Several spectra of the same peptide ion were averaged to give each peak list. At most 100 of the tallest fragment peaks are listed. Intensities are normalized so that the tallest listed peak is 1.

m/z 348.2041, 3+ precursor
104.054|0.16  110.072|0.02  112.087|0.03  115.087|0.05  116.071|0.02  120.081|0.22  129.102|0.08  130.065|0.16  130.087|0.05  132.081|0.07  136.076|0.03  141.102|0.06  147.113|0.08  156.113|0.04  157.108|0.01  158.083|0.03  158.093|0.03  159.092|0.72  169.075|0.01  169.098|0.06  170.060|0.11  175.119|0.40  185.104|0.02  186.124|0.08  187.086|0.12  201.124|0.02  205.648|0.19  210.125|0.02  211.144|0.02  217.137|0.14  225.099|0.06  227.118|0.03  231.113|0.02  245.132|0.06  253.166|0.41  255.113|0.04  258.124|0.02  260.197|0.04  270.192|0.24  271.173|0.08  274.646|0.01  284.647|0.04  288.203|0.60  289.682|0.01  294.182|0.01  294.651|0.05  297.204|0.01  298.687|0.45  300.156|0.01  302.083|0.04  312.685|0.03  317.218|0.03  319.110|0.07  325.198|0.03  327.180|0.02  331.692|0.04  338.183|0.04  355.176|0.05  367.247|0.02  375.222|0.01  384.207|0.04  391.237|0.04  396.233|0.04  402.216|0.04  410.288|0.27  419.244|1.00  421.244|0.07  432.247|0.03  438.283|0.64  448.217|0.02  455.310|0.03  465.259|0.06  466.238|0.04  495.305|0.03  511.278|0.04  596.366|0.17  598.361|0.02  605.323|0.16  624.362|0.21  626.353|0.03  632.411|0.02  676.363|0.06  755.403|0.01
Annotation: 104.054 [immonium M] | 112.087 [immonium R-NH3] | 141.102 [int PA-CO] | 157.108 [y1-H2O] | 158.093 [y1-NH3] | 159.092 [immonium W] | 169.098 [int PA] | 175.119 [y1] | 210.125 [y3^2] | 217.137 [int MI-CO] | 245.132 [int MI] | 253.166 [b2-NH3] | 258.124 [int AW] | 270.192 [b2] | 271.173 [y2-NH3] | 288.203 [y2] | 294.651 [y4-NH3^2] | 312.685 [b5^2] | 325.198 [int RPA] | 355.176 [int PAW] | 367.247 [b3] | 402.216 [y3-NH3] | 410.288 [a4] | 419.244 [y3] | 438.283 [b4] | 465.259 [y7^2] | 511.278 [int RPAW] | 596.366 [a5] | 605.323 [y4] | 624.362 [b5] | 676.363 [y5] | 755.403 [b6]
Best match: LRPAWMIR - 0.99
PTMs: none | Molecular formula: C48H79N15O9S | Theoretical neutral mass: 1041.5906 Da | Share of listed intensity explained: 68% | Protein: Aerobic glycerol-3-phosphate dehydrogenase (glpD, P13035)

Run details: The sample analysed here came from Escherichia coli. Fragmentation was done with HCD.